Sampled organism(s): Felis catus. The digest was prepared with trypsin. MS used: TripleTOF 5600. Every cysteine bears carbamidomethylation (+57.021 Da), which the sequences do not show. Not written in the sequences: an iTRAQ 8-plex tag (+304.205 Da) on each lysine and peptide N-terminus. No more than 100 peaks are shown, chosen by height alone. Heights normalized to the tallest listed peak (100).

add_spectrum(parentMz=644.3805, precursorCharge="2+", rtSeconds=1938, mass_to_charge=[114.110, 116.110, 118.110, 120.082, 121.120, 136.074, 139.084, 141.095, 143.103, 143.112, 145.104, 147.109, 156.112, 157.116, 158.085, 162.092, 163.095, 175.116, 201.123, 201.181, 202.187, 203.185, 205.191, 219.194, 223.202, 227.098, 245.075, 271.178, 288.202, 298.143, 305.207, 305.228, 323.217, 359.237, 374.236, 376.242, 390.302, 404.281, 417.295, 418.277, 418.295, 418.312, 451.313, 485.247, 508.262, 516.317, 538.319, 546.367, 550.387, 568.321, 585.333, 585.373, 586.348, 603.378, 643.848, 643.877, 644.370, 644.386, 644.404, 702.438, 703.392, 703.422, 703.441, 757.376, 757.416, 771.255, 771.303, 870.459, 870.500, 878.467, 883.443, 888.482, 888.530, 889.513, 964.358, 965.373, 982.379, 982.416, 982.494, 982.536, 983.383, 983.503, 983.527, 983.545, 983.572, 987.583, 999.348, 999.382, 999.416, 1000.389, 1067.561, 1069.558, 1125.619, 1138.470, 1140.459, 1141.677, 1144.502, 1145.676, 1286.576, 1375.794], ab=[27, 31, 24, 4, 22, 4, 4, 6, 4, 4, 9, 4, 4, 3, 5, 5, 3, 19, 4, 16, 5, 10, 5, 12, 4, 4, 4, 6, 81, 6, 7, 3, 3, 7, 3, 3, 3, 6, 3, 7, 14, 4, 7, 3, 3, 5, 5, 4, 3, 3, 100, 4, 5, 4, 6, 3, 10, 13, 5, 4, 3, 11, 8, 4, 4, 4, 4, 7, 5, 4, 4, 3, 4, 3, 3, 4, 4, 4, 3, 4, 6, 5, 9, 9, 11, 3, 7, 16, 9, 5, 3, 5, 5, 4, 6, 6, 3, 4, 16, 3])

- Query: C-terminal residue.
  Arginine, symbol R.

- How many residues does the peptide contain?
  Residues: 9.

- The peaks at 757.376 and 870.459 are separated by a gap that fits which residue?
  The spacing comes out at 113.083. That corresponds to leucine or isoleucine (L/I), residue mass 113.084.

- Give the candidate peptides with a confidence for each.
  ILGDPEALR
Chance of being right: 99%
Other contenders: none found

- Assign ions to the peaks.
  585.333 is y5; 288.202 is y2; 116.110 is tag reporter; 114.110 is tag reporter; 118.110 is tag reporter; 121.120 is tag reporter; 175.116 is y1; 418.295 is b1; 703.422 is b4; 870.459 is y8; 359.237 is y3; 271.178 is y2-17; 757.376 is y7; 982.536 is b7-18; 390.302 is a1

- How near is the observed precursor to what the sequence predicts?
  The calculated m/z equals 644.3823; accordingly, the error equals -2.8 ppm.

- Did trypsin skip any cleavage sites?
  None.

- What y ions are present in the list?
  y1, y2, y3, y5, y7 and y8.

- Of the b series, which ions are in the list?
  b1 and b4.